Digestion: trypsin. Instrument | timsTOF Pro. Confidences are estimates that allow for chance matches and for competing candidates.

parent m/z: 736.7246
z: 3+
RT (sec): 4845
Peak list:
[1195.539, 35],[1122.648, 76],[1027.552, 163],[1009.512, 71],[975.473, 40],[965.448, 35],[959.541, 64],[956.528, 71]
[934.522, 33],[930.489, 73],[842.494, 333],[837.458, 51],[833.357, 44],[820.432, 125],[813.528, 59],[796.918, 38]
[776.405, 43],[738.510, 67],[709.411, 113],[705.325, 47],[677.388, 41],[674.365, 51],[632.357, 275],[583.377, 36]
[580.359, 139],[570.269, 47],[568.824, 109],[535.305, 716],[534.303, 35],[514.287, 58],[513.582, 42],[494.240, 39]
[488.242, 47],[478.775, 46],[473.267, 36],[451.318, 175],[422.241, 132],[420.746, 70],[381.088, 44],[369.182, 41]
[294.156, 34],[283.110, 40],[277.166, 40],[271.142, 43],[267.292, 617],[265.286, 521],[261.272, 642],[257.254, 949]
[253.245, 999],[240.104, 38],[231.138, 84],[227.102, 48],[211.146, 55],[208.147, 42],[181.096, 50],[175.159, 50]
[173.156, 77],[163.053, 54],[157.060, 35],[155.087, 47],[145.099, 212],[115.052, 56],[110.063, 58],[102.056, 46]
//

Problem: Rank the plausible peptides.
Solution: [TMTpro]-TEPPLNATAGDQEEK[TMTpro] (99%)

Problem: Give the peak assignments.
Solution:
451.318	y1
580.359	y2
709.411	y3
837.458	y4
1009.512	y6
535.305	b2
632.357	b3
842.494	b5
956.528	b6
820.432	y4-NH3
422.241	int. PPLN
102.056	imm(E)

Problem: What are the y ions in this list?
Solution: y1, y2, y3, y4 and y6.

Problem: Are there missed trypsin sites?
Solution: None.

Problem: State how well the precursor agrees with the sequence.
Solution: theoretical_mz=736.7262; error=-2.1 ppm.

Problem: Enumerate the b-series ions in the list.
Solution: b2, b3, b5 and b6.